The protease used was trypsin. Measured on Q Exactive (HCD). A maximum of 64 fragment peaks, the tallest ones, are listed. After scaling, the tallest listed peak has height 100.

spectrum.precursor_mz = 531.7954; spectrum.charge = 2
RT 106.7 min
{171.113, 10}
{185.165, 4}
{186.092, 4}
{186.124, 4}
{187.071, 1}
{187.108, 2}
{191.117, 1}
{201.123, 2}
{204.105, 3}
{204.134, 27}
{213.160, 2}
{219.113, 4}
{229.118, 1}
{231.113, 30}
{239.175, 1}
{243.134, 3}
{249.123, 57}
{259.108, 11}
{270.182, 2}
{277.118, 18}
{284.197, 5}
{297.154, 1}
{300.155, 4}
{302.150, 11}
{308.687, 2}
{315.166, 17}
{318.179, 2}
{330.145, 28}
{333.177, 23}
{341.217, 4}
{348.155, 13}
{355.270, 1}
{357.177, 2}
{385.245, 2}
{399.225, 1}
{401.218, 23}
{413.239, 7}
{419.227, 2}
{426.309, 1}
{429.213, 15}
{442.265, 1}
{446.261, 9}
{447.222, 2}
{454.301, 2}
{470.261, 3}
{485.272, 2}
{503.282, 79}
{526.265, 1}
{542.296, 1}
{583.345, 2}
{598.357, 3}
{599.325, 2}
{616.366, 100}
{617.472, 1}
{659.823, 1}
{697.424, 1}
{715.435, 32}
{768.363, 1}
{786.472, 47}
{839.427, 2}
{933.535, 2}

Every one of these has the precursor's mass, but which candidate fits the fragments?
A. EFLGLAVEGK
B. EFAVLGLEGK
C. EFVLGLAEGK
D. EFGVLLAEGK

(B)

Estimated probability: 0.99
Marked peaks:
204.134 → y2
333.177 → y3
446.261 → y4
503.282 → y5
616.366 → y6
308.687 → y6^2
715.435 → y7
786.472 → y8
933.535 → y9
277.118 → b2
348.155 → b3
447.222 → b4
186.124 → y2-H2O
187.108 → y2-NH3
315.166 → y3-H2O
485.272 → y5-H2O
598.357 → y6-H2O
697.424 → y7-H2O
259.108 → b2-H2O
330.145 → b3-H2O
429.213 → b4-H2O
542.296 → b5-H2O
249.123 → a2
419.227 → a4
171.113 → int AV
185.165 → int VL-CO
187.071 → int EG
191.117 → int FA-CO
213.160 → int VL
219.113 → int FA
243.134 → int LE
270.182 → int VLG
284.197 → int AVL
300.155 → int GLE
318.179 → int FAV
341.217 → int AVLG
357.177 → int GLEG
413.239 → int LGLE